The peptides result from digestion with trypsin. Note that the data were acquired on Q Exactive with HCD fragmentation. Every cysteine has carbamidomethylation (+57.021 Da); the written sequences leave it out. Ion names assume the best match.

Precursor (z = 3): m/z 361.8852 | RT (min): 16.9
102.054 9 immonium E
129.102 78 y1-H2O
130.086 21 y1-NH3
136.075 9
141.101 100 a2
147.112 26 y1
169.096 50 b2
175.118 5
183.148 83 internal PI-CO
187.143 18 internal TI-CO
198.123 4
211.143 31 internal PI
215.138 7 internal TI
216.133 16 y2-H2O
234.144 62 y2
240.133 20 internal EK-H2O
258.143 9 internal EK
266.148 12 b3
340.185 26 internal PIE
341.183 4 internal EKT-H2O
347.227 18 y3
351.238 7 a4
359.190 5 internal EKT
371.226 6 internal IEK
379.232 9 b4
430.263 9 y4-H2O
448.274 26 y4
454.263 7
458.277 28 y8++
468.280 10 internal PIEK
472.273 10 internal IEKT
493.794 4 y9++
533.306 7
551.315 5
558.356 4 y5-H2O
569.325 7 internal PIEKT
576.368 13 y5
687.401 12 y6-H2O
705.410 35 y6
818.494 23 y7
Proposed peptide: PAPIEKTISK - 0.99
Mods: none; Theoretical neutral mass: 1082.6336 Da; Precursor mass error: +0.2 ppm; Cleavages seen: 9 of 9; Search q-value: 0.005; Observed mass: 1082.634 Da; Peptide ends: one end was not made by the enzyme; Order not fixed by the main ion series: none